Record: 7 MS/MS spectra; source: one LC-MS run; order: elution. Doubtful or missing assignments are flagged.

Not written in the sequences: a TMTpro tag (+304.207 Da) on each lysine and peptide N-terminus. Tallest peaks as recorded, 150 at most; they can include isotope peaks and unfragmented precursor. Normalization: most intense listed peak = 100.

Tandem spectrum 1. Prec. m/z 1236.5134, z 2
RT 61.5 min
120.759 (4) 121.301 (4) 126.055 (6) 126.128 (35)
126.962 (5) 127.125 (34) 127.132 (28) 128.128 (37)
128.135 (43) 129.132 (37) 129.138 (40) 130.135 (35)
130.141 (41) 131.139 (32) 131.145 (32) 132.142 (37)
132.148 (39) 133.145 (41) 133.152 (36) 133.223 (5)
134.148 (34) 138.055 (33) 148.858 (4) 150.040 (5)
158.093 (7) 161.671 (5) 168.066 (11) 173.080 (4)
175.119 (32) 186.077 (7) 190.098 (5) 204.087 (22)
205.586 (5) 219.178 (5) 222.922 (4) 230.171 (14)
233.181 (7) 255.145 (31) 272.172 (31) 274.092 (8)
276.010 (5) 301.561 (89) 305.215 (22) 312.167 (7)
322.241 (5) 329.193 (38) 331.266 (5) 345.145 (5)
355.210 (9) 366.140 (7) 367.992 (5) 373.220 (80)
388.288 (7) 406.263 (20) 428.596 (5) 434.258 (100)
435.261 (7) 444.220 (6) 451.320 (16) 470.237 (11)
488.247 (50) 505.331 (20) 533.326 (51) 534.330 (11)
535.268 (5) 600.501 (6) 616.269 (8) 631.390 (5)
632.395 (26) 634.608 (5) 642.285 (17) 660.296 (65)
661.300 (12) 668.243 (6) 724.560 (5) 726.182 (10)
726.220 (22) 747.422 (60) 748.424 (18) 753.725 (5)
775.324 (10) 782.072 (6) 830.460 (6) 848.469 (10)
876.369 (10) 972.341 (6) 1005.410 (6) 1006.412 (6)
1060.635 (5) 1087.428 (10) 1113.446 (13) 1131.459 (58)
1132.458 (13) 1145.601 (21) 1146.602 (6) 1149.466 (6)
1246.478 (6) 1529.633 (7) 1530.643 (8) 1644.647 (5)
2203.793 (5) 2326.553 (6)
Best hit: EVVDT(+79.97)LS(+79.97)NGSETDGDDTPR as its M+1 isotope, 0.50; or EVVDTLS(+79.97)NGS(+79.97)ETDGDDTPR as its M+1 isotope, 0.40
The peaks do not settle the modification site.
Taxon: Mus musculus
Peaks accounted for under the best match:
mz,ion
434.258,b1
373.220,y3
660.296,y6
747.422,b4
1131.459,y11-H2O
533.326,b2
488.247,y4
128.135,reporter
130.141,reporter
133.145,reporter
129.138,reporter
132.148,reporter
132.142,reporter
128.128,reporter
129.132,reporter
133.152,reporter
126.128,reporter
130.135,reporter
127.125,reporter
134.148,reporter
175.119,y1
131.145,reporter
131.139,reporter
272.172,y2
255.145,y2-NH3
127.132,reporter
632.395,b3
305.215,tag ion
505.331,a2
406.263,a1
748.424,b4 iso1
642.285,y6-H2O
1132.458,y11-H2O iso1
661.300,y6 iso1
534.330,b2 iso1
470.237,y4-H2O
876.369,y8
775.324,y7
355.210,y3-H2O
435.261,b1 iso1
158.093,y1-NH3
1246.478,y12-NH3
1006.412,y9 iso1
830.460,b5-H3PO4
1005.410,y9
1149.466,y11

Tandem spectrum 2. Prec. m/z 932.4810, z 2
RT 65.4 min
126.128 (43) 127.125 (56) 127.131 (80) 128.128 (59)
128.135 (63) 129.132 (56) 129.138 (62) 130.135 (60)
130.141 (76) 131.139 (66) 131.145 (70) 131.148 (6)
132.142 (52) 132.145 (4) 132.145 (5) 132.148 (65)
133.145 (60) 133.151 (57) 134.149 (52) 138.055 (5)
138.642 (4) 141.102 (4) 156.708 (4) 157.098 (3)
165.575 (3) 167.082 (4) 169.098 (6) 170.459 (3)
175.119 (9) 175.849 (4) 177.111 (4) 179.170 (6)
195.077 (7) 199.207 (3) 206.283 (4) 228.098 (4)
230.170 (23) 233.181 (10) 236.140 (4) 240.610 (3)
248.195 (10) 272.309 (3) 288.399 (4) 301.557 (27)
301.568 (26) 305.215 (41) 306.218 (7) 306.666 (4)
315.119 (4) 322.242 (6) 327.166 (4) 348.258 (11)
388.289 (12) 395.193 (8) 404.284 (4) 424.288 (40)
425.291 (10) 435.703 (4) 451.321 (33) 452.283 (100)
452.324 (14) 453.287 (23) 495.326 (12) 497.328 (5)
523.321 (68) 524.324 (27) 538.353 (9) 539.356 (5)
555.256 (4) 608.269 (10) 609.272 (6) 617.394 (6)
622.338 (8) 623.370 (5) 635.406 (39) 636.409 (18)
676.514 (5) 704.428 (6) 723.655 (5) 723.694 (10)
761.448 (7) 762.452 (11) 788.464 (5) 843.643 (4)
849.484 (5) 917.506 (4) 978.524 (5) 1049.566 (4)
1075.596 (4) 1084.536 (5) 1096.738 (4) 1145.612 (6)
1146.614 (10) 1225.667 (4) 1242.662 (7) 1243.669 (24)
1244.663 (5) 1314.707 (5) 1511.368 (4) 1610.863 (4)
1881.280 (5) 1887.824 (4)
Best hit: FAPPAESGS(+79.97)PSK as its M+1 isotope, 0.90
PTMs: phosphorylation on S9; Formula: C68[13C]14H130N15[15N]4O27P; Taxon: Mus musculus
Peaks accounted for:
mz,ion
452.283,b1
127.131,reporter
130.141,reporter
131.145,reporter
523.321,b2
131.139,reporter
132.148,reporter
128.135,reporter
129.138,reporter
130.135,reporter
133.145,reporter
128.128,reporter
133.151,reporter
129.132,reporter
127.125,reporter
132.142,reporter
134.149,reporter
126.128,reporter
305.215,tag ion
424.288,a1
635.406,y3
451.321,y1
524.324,b2 iso1
1243.669,y10-H3PO4 iso1
453.287,b1 iso1
636.409,y3 iso1
452.324,y1 iso1
495.326,a2
762.452,y5-H3PO4 iso1
1146.614,y9-H3PO4 iso1
425.291,a1 iso1
538.353,y2
395.193,internal PPAE
1242.662,y10-H3PO4
306.218,tag ion iso1
761.448,y5-H3PO4
1145.612,y9-H3PO4
131.148,reporter
169.098,internal AP
704.428,y4-H3PO4
617.394,y3-H2O
788.464,b5
1244.663,y10-H3PO4 iso2
539.356,y2 iso1
132.145,reporter
917.506,b6
141.102,internal AP-CO
132.145,reporter

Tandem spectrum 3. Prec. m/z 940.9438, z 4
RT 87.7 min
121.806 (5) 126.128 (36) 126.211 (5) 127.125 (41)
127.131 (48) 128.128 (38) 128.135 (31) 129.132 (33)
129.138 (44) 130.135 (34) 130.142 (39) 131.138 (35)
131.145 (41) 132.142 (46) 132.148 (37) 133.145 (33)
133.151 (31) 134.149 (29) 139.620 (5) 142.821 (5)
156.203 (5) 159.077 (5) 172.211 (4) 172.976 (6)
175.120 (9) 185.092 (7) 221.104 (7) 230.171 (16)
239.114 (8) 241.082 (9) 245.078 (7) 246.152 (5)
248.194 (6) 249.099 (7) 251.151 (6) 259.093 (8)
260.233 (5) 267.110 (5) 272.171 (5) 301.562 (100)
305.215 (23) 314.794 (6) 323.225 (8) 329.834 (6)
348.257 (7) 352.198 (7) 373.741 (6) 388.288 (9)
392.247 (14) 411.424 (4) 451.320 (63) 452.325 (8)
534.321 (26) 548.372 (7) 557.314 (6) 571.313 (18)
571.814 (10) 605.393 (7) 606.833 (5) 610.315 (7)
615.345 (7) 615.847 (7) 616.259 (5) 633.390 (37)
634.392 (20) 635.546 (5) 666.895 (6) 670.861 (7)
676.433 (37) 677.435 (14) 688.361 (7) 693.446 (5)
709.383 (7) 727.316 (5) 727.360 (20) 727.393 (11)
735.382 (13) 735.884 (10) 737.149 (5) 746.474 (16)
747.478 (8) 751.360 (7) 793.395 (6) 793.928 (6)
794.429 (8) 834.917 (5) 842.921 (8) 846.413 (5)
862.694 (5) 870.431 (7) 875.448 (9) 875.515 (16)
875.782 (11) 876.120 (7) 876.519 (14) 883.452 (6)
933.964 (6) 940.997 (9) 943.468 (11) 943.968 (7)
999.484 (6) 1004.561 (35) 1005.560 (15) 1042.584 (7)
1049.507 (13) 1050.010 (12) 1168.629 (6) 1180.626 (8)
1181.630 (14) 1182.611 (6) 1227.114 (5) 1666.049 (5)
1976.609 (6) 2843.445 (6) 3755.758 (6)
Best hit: SAAVLEEHAQEDTAQETHLSS(+79.97)PAES(+79.97)PQK as its M+2 isotope, 0.50; or SAAVLEEHAQEDT(+79.97)AQETHLSSPAES(+79.97)PQK as its M+2 isotope, 0.20; or SAAVLEEHAQEDTAQETHLS(+79.97)SPAES(+79.97)PQK as its M+2 isotope, 0.15; or SAAVLEEHAQEDTAQET(+79.97)HLSSPAES(+79.97)PQK as its M+2 isotope, 0.05
The peaks do not settle the modification site.
Taxon: Mus musculus
Peaks accounted for under the best match:
mz,ion
451.320,y1
127.131,reporter
132.142,reporter
129.138,reporter
131.145,reporter
127.125,reporter
130.142,reporter
128.128,reporter
132.148,reporter
633.390,b4
676.433,y3
126.128,reporter
1004.561,b7
131.138,reporter
130.135,reporter
129.132,reporter
133.145,reporter
133.151,reporter
128.135,reporter
134.149,reporter
534.321,b3
305.215,tag ion
634.392,b4 iso1
571.313,b8^2
746.474,b5
875.515,b6
1005.560,b7 iso1
677.435,y3 iso1
392.247,b1
876.519,b6 iso1
1049.507,b17-NH3^2
735.382,b11^2
1050.010,b17-NH3^2 iso1
571.814,b8^2 iso1
735.884,b11^2 iso1
747.478,b5 iso1
452.325,y1 iso1
352.198,internal THL
605.393,a4
1042.584,y7-H3PO4
670.861,b10^2
870.431,b14-NH3^2
751.360,b18^3
933.964,b15-H2O^2
606.833,b9^2

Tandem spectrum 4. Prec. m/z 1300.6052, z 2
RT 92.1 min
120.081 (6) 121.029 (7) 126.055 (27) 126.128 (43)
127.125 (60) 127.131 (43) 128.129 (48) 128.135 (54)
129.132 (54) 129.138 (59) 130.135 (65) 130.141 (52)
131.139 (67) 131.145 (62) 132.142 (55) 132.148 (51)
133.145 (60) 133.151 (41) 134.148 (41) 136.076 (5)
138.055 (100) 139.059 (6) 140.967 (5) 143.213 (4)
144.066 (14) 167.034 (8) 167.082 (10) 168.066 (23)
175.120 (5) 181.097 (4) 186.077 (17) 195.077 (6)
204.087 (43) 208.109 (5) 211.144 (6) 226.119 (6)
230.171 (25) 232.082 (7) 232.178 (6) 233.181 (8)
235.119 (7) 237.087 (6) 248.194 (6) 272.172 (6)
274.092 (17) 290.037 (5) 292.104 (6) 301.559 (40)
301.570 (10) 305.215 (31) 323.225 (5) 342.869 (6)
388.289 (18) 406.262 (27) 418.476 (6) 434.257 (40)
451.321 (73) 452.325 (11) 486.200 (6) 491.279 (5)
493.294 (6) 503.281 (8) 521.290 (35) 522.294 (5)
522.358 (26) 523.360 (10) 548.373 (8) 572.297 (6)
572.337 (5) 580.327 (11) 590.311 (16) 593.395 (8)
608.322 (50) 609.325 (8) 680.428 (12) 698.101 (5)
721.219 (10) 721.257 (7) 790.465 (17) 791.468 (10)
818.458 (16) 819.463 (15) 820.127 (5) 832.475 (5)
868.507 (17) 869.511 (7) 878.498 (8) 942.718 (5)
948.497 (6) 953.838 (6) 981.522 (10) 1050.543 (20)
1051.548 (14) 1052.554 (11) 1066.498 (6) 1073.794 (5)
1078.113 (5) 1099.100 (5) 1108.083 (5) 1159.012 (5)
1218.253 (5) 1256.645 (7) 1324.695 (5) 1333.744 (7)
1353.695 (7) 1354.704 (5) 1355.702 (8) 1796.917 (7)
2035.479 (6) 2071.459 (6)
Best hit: ESSPLYS(+79.97)PGFS(+79.97)DSTSAAK as its M+1 isotope, 0.98
PTMs: phosphorylation on S7 and phosphorylation on S11; Formula: C95[13C]14H171N21[15N]4O43P2; Taxon: Mus musculus
Peaks accounted for:
mz,ion
451.321,y1
131.139,reporter
130.135,reporter
131.145,reporter
133.145,reporter
127.125,reporter
129.138,reporter
132.142,reporter
128.135,reporter
129.132,reporter
130.141,reporter
132.148,reporter
608.322,b3
128.129,reporter
127.131,reporter
126.128,reporter
133.151,reporter
134.148,reporter
434.257,b1
521.290,b2
305.215,tag ion
406.262,a1
522.358,y2
1050.543,b7-H3PO4
790.465,a5
868.507,y6
818.458,b5
590.311,b3-H2O
819.463,b5 iso1
1051.548,b7-H3PO4 iso1
680.428,y4
580.327,a3
452.325,y1 iso1
1052.554,b7-H3PO4 iso2
791.468,a5 iso1
981.522,b6
523.360,y2 iso1
503.281,b2-H2O
593.395,y3
609.325,b3 iso1
1355.702,y11-H3PO4 iso2
1256.645,y10-H3PO4
869.511,y6 iso1
1353.695,y11-H3PO4
120.081,F immonium
493.294,a2
522.294,b2 iso1
1354.704,y11-H3PO4 iso1
136.076,Y immonium

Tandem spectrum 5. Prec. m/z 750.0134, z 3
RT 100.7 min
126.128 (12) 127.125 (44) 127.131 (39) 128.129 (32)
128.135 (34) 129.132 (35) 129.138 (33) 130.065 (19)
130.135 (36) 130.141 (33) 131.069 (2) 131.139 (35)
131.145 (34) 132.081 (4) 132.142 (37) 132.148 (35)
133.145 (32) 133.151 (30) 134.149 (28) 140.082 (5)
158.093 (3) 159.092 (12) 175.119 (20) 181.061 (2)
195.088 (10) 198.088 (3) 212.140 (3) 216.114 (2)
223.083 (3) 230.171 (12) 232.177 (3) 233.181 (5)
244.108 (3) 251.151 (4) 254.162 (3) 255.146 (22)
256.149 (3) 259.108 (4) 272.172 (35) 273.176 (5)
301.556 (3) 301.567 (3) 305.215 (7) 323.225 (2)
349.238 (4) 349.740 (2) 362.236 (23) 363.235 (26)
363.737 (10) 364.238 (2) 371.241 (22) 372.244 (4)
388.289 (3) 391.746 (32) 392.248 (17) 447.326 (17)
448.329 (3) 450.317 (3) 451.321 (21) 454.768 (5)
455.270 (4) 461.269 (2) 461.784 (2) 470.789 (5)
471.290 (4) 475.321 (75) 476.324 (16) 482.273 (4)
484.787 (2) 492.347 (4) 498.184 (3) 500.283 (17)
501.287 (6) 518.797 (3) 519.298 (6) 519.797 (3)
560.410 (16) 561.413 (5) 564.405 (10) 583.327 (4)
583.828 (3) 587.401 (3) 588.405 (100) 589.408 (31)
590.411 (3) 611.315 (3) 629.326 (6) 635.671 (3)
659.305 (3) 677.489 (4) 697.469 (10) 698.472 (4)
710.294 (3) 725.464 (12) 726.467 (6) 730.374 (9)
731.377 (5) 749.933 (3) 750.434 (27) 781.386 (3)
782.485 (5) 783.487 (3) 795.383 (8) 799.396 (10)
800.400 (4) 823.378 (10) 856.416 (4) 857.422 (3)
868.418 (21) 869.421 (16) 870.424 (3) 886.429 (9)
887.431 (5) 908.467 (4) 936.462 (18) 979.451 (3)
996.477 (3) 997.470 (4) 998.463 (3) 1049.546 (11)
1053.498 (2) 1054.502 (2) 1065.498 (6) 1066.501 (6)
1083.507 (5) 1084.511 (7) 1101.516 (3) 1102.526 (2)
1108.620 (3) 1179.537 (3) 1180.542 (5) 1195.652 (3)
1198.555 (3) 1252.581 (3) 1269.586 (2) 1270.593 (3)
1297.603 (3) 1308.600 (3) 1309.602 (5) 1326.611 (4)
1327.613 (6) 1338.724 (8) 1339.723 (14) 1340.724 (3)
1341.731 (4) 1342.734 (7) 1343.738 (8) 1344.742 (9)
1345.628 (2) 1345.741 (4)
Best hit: GLLHGWS(+79.97)QSS(+79.97)TEEVPR as its M+1 isotope, 0.80; or GLLHGWS(+79.97)QS(+79.97)STEEVPR as its M+1 isotope, 0.15
The peaks do not settle the modification site.
Taxon: Mus musculus
Peaks accounted for under the best match:
mz,ion
588.405,b3
475.321,b2
127.125,reporter
127.131,reporter
132.142,reporter
130.135,reporter
129.132,reporter
132.148,reporter
272.172,y2
131.139,reporter
131.145,reporter
128.135,reporter
129.138,reporter
130.141,reporter
133.145,reporter
391.746,b5^2
128.129,reporter
589.408,b3 iso1
133.151,reporter
134.149,reporter
363.235,b4^2
362.236,b1
255.146,y2-NH3
371.241,y3
175.119,y1
392.248,b5^2 iso1
500.283,y4
447.326,a2
560.410,a3
476.324,b2 iso1
126.128,reporter
159.092,W immonium
725.464,b4
195.088,internal HG
363.737,b4^2 iso1
697.469,a4
799.396,y7-H3PO4
886.429,y8-H3PO4
730.374,y6
305.215,tag ion
629.326,y5
726.467,b4 iso1
519.298,b7-H3PO4^2
501.287,y4 iso1
273.176,y2 iso1
731.377,y6 iso1
887.431,y8-H3PO4 iso1
782.485,b5
561.413,a3 iso1
372.244,y3 iso1
698.472,a4 iso1
800.400,y7-H3PO4 iso1
482.273,y4-H2O
251.151,internal LH
583.327,b8-H3PO4^2
158.093,y1-NH3
448.329,a2 iso1
244.108,internal GW
590.411,b3 iso2
783.487,b5 iso1
583.828,b8-H3PO4^2 iso1
256.149,y2-NH3 iso1
519.797,b7-H3PO4^2 iso1
254.162,y2-H2O
611.315,y5-H2O
484.787,b6^2
216.114,internal GW-CO
364.238,internal LLH

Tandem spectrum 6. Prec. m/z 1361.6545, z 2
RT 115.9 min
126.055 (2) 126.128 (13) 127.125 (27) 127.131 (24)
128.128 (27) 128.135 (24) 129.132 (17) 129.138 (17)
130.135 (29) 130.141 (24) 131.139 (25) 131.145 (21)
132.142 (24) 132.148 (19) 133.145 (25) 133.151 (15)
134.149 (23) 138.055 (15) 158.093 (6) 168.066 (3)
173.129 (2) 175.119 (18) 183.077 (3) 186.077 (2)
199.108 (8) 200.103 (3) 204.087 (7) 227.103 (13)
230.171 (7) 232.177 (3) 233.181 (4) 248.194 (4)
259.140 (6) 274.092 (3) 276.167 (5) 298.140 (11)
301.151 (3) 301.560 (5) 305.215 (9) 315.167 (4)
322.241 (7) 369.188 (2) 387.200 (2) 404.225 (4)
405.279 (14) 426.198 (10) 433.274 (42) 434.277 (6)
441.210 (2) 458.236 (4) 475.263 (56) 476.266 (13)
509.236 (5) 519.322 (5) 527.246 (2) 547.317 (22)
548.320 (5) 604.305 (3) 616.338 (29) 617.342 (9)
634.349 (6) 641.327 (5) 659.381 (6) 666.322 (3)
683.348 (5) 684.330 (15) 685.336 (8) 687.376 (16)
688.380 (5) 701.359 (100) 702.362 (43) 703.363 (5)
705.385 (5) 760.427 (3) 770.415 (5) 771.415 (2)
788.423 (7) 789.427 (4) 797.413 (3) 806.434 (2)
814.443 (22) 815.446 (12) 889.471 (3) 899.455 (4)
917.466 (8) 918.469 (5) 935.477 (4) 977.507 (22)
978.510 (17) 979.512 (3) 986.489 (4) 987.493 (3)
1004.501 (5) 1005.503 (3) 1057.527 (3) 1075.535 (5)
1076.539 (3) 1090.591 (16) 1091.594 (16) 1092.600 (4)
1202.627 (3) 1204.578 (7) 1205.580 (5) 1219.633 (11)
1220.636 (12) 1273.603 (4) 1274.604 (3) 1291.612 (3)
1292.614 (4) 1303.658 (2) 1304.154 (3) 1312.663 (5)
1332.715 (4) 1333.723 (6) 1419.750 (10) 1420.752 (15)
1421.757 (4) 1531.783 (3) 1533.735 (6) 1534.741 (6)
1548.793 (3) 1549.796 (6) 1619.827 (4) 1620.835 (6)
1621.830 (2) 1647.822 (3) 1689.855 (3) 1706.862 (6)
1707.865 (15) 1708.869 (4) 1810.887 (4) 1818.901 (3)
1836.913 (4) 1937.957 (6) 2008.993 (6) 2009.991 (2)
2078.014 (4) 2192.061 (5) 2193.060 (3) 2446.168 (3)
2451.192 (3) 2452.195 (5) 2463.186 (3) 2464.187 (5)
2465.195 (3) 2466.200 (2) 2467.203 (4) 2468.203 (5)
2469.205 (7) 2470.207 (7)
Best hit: QNSATES(+79.97)AESIEIYIPEAQTR as its M+1 isotope, 0.75; or QNSAT(+79.97)ESAESIEIYIPEAQTR as its M+1 isotope, 0.20
The peaks do not settle the modification site.
Taxon: Mus musculus
Peaks accounted for under the best match:
mz,ion
701.359,y6
475.263,y4
702.362,y6 iso1
433.274,b1
130.135,reporter
616.338,b3-H2O
127.125,reporter
128.128,reporter
133.145,reporter
131.139,reporter
132.142,reporter
127.131,reporter
128.135,reporter
130.141,reporter
134.149,reporter
547.317,b2
814.443,y7
977.507,y8
131.145,reporter
132.148,reporter
175.119,y1
978.510,y8 iso1
129.138,reporter
129.132,reporter
1091.594,y9 iso1
687.376,b4-H2O
1090.591,y9
133.151,reporter
1420.752,y12 iso1
684.330,y6-NH3
405.279,a1
126.128,reporter
227.103,internal PE
476.266,y4 iso1
815.446,y7 iso1
1220.636,y10 iso1
298.140,internal PEA
1219.633,y10
426.198,internal PEAQ
1419.750,y12
617.342,b3-H2O iso1
305.215,tag ion
917.466,b6-H2O
685.336,y6-NH3 iso1
199.108,internal PE-CO
788.423,b5-H2O
1204.578,b9-H3PO4
259.140,y2-NH3
1620.835,y14 iso1
434.277,b1 iso1
1333.723,y11 iso1
158.093,y1-NH3
1549.796,y13 iso1
634.349,b3
1534.741,b12-H3PO4 iso1
1533.735,b12-H3PO4
1205.580,b9-H3PO4 iso1
683.348,y6-H2O
548.320,b2 iso1
276.167,y2
688.380,b4-H2O iso1
1004.501,b7-H3PO4
1075.535,b8-H3PO4
918.469,b6-H2O iso1
519.322,a2
705.385,b4
703.363,y6 iso2
458.236,y4-NH3
1619.827,y14
1332.715,y11
935.477,b6
1292.614,b10-H3PO4 iso1
404.225,y3
1092.600,y9 iso2
1421.757,y12 iso2
789.427,b5-H2O iso1
604.305,y5
1548.793,y13
1291.612,b10-H3PO4
1076.539,b8-H3PO4 iso1
1005.503,b7-H3PO4 iso1
797.413,y7-NH3
200.103,internal AQ
979.512,y8 iso2
301.151,internal AQT
387.200,y3-NH3
527.246,internal PEAQT
1621.830,y14 iso2
806.434,b5

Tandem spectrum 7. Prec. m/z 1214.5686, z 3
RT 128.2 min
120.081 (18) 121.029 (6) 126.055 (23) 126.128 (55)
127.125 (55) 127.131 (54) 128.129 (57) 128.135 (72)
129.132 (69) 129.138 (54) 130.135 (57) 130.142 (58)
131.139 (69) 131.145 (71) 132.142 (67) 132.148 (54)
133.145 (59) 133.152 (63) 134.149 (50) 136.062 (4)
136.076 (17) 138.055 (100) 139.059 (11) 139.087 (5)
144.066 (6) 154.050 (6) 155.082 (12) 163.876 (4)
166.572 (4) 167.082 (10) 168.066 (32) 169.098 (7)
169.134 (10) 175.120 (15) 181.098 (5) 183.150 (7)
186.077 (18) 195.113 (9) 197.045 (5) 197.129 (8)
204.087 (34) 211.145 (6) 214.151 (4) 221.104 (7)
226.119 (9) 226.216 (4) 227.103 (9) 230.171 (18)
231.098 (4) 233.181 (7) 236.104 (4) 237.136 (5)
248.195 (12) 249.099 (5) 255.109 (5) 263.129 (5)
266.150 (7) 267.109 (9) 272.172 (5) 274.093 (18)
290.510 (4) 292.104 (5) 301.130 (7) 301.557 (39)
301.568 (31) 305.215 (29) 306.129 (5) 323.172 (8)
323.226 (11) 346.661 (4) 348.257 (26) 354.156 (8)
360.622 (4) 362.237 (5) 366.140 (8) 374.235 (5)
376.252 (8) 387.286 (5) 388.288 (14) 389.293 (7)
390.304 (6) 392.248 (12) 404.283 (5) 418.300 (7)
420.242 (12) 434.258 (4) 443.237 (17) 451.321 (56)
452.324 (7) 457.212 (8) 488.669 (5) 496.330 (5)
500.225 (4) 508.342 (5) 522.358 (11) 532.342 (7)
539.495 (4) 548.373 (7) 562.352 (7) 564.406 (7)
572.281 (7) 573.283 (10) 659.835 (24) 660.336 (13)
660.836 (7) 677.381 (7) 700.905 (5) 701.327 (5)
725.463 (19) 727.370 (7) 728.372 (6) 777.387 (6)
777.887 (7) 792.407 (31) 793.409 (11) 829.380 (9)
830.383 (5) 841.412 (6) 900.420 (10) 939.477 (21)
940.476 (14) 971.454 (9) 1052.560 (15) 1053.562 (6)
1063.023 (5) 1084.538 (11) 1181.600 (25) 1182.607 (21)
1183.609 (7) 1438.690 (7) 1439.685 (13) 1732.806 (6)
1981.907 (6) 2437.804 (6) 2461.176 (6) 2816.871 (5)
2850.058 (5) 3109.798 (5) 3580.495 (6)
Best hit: DSLGDFIEHY(+79.97)AQLGPSSPEQLAAGAEEGGGPR as its M+2 isotope, 0.35; or DSLGDFIEHY(+79.97)AQLGPSSPEQ(+0.98)LAAGAEEGGGPR as its M+1 isotope, 0.25; or DSLGDFIEHYAQLGPSS(+79.97)PEQLAAGAEEGGGPR as its M+2 isotope, 0.20; or DSLGDFIEHY(+79.97)AQ(+0.98)LGPSSPEQLAAGAEEGGGPR as its M+1 isotope, 0.15
Taxon: Mus musculus
Peaks accounted for under the best match:
mz,ion
128.135,reporter
131.145,reporter
131.139,reporter
129.132,reporter
132.142,reporter
133.152,reporter
133.145,reporter
130.142,reporter
130.135,reporter
128.129,reporter
127.125,reporter
126.128,reporter
129.138,reporter
132.148,reporter
127.131,reporter
134.149,reporter
792.407,b5
305.215,tag ion
1181.600,b8
659.835,b9^2
1182.607,b8 iso1
939.477,b6
120.081,F immonium
443.237,y5
136.076,Y immonium
175.120,y1
1052.560,b7
940.476,b6 iso1
1439.685,y15 iso1
660.336,b9^2 iso1
420.242,b1
392.248,a1
793.409,b5 iso1
1084.538,y12
573.283,y6 iso1
900.420,y10
971.454,y11
829.380,y9
677.381,b4
660.836,b9^2 iso2
1183.609,b8 iso2
572.281,y6
1438.690,y15
1053.562,b7 iso1
701.327,y7
830.383,y9 iso1
272.172,y2

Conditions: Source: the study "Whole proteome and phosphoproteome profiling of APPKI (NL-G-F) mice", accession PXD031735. Taxonomy: Mus musculus. Recorded for this sample: material: brain. Digest: trypsin. Acquisition: HCD on Q Exactive HF.